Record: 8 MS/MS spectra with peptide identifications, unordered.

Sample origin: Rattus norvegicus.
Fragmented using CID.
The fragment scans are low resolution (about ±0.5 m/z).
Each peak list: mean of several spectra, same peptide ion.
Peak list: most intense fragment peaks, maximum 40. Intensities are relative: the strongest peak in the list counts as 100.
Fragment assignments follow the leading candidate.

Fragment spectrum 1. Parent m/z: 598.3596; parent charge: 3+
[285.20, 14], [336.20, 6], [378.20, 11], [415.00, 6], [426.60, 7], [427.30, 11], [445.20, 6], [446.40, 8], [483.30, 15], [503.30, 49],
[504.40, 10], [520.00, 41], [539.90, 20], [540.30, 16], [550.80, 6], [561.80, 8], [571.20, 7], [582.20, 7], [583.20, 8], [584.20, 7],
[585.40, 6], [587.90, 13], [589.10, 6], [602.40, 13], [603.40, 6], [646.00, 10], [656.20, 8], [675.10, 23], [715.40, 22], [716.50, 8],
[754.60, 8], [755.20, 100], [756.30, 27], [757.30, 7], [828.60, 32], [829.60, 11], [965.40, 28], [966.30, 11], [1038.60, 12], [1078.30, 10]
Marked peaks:
b8+: 755.20
y14+++: 503.30
y9++: 520.00
y7+: 828.60
b10+: 965.40
b8+ M+1: 756.30
y6+: 715.40
b11++: 539.90
b10++: 483.30
y9+: 1038.60
b10+ M+1: 966.30
y7+ M+1: 829.60
b8++: 378.20
y6+ M+1: 716.50
b9++: 426.60
y7++: 415.00
Peptide: TGQLLGKGPILQLNNVK (85%) or anything else (15%)
PTMs: none
Calculated monoisotopic mass: 1792.0571 Da
Bond coverage: 5 of 16
Protein match: Cell surface glycoprotein MUC18 (Mcam, Q9EPF2)
Taxon: Rattus norvegicus

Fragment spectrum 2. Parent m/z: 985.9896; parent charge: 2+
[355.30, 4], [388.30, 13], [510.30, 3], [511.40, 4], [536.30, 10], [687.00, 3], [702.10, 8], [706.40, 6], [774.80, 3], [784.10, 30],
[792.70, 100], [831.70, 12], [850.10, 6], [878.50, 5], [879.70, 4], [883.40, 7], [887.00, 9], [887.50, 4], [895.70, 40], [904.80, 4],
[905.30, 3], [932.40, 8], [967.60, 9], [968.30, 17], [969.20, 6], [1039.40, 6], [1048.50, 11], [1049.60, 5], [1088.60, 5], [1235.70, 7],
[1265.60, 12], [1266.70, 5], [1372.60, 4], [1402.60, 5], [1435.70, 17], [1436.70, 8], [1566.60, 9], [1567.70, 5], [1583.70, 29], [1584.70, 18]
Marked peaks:
y13++: 792.70
b16++: 895.70
y13+: 1583.70
y13+ M+1: 1584.70
b13+: 1435.70
b4+: 388.30
b15++: 831.70
b11+: 1265.60
y4+: 536.30
y8+: 932.40
b13+ M+1: 1436.70
b8+: 883.40
y10+: 1235.70
y14++: 850.10
b9+: 1039.40
y6+: 706.40
y9+: 1088.60
b11+ M+1: 1266.70
y11+: 1372.60
y11++: 687.00
Peptide: SGKDPNHFRPEGLPEKY (99%)
PTMs: none
Calculated monoisotopic mass: 1969.9646 Da
Bond coverage: 10 of 16

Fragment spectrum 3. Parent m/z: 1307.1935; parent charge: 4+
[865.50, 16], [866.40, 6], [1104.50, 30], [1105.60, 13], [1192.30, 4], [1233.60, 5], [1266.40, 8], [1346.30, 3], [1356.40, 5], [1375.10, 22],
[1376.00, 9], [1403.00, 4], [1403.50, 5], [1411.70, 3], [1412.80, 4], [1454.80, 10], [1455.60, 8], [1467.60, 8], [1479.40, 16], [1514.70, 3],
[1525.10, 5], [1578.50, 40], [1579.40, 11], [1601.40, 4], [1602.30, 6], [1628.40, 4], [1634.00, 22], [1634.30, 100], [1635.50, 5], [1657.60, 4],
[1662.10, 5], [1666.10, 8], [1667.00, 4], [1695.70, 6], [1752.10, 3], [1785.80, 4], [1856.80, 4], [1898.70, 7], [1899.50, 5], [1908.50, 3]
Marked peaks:
y51+++: 1634.30
y12+: 1104.50
b43+++: 1375.10
y9+: 865.50
y12+ M+1: 1105.60
b46+++: 1454.80
y39-H2O+++: 1266.40
y31++: 1467.60
y9+ M+1: 866.40
y35++: 1695.70
y32++: 1525.10
y13+: 1233.60
b39++: 1856.80
y30++: 1403.00
y26++: 1192.30
y36++: 1752.10
y16+: 1514.70
b16+: 1411.70
Peptide: SPAAPAPSLPPAAAVLPSKLPEDDEPPARPPPPPPAGASPLAEPAAPPSTPAAPK (90%)
PTMs: none
Calculated monoisotopic mass: 5224.7449 Da
Bond coverage: 12 of 54
Protein match: Reticulon-4 (Rtn4, Q9JK11)
Taxon: Rattus norvegicus

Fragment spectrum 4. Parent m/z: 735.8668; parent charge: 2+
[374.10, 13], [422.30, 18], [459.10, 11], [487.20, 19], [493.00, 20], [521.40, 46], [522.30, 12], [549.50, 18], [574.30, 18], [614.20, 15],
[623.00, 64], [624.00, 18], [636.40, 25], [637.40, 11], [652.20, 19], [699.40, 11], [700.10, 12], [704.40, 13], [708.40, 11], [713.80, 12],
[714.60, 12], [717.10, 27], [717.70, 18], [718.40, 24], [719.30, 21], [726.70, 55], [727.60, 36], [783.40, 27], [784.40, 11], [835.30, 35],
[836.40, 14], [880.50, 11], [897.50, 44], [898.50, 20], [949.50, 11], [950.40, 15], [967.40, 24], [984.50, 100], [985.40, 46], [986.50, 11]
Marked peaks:
y8+: 984.50
y10++: 623.00
precursor-H2O++: 726.70
y8+ M+1: 985.40
y4+: 521.40
y7+: 897.50
b7+: 835.30
y6+: 783.40
y5+: 636.40
y7+ M+1: 898.50
y8++: 493.00
b4+: 487.20
b5+: 574.30
y3+: 422.30
y9++: 549.50
b8+: 950.40
b7+ M+1: 836.40
b3+: 374.10
y4+ M+1: 522.30
y7-NH3+: 880.50
y6+ M+1: 784.40
y5+ M+1: 637.40
Peptide: Q(pyro)DFLSNFDVFKK (99%)
PTMs: cyclisation to pyroglutamate on Q1
Calculated monoisotopic mass: 1469.7191 Da
Bond coverage: 8 of 11

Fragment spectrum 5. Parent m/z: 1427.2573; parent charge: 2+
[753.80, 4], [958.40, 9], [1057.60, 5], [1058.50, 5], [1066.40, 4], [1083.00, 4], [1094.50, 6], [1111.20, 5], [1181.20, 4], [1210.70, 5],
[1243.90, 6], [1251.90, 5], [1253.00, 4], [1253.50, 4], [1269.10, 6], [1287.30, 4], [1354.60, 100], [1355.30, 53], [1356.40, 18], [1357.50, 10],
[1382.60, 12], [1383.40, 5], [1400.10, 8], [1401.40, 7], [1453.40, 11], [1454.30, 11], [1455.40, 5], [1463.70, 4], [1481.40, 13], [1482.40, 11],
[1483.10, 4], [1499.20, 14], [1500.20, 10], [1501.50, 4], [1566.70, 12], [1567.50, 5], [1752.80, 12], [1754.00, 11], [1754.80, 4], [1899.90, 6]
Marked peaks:
y13+: 1354.60
y16+: 1752.80
y15+: 1566.70
b12-H2O+: 1382.60
y14+: 1453.40
y14+ M+1: 1454.30
y16+ M+1: 1754.00
y9+: 958.40
y17+: 1899.90
y10+: 1057.60
y15+ M+1: 1567.50
b12-H2O+ M+1: 1383.40
b11+: 1287.30
Peptide: SLGLTGYDFFWIVPSLVSGNTELIPK (90%)
PTMs: none
Calculated monoisotopic mass: 2852.5000 Da
Bond coverage: 7 of 25
Protein match: Glutamate receptor ionotropic, NMDA 2A (Grin2a, Q00959)
Taxon: Rattus norvegicus

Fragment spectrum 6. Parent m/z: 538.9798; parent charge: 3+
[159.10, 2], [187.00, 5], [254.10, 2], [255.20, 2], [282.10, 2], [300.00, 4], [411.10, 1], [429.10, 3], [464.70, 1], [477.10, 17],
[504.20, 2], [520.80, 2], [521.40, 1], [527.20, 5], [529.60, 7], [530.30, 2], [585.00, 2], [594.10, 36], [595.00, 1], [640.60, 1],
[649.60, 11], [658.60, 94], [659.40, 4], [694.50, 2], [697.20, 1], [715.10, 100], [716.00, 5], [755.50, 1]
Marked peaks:
y13++: 715.10
y12++: 658.60
y11++: 594.10
y13+++: 477.10
b12++ or y12-H2O++: 649.60
y5+: 527.20
b3-H2O+: 282.10
Peptide: VSIQTLC(cam)KSALPLGK (90%)
PTMs: carbamidomethylation on C7
Calculated monoisotopic mass: 1613.9175 Da
Bond coverage: 4 of 14
Protein match: TRAF3-interacting protein 1 (Traf3ip1, Q5XIN3)
Taxon: Rattus norvegicus

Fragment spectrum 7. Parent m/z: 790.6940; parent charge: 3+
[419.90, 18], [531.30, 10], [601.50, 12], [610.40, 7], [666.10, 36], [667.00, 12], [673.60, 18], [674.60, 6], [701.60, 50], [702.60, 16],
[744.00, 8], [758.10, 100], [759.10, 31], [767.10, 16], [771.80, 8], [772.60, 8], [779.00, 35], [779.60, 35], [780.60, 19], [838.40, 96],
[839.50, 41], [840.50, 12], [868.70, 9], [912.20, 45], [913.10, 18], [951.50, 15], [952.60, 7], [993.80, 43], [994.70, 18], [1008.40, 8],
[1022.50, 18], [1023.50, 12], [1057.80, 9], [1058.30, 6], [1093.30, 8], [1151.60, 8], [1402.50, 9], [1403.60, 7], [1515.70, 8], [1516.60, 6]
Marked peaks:
b14-H2O++: 758.10
y7+: 838.40
y16++: 912.20
y17++: 993.80
y7+ M+1: 839.50
y14-H2O++: 779.60
y7++: 419.90
y9+: 1022.50
y12++: 673.60
b14++: 767.10
y8+: 951.50
y9+ M+1: 1023.50
b11-H2O++: 601.50
b5-NH3+: 531.30
b13-NH3+: 1402.50
y18++: 1057.80
y15++: 868.70
y19++: 1093.30
b14-NH3+: 1515.70
b9-NH3+: 1008.40
y10+: 1151.60
y8+ M+1: 952.60
b13-NH3+ M+1: 1403.60
b14-NH3+ M+1: 1516.60
Peptide: QGAQYSC(cam)MVGHEALPMSFTQK (99%)
PTMs: carbamidomethylation on C7
Calculated monoisotopic mass: 2369.0603 Da
Bond coverage: 10 of 20

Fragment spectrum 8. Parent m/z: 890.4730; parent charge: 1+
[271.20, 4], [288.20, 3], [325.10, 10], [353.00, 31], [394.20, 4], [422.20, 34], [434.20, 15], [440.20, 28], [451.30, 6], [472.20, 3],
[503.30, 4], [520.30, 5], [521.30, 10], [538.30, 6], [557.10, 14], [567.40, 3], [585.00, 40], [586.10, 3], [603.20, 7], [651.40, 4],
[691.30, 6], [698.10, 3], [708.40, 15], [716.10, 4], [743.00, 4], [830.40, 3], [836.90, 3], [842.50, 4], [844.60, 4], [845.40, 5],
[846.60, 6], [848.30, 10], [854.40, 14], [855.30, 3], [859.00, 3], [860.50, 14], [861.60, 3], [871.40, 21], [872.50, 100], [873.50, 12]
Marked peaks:
precursor-H2O+: 872.50
b5-H2O+: 422.20
b4+: 353.00
b5+: 440.20
y6+: 708.40
y3-NH3+: 434.20
y4-NH3+: 521.30
a4+: 325.10
y4+: 538.30
y5+: 651.40
Peptide: Q(pyro)AGLSYIR (99%)
PTMs: cyclisation to pyroglutamate on Q1
Calculated monoisotopic mass: 889.4658 Da
Bond coverage: 4 of 7
Protein match: ATP synthase F(1) complex subunit epsilon, mitochondrial (Atp5f1e, P29418)
Taxon: Rattus norvegicus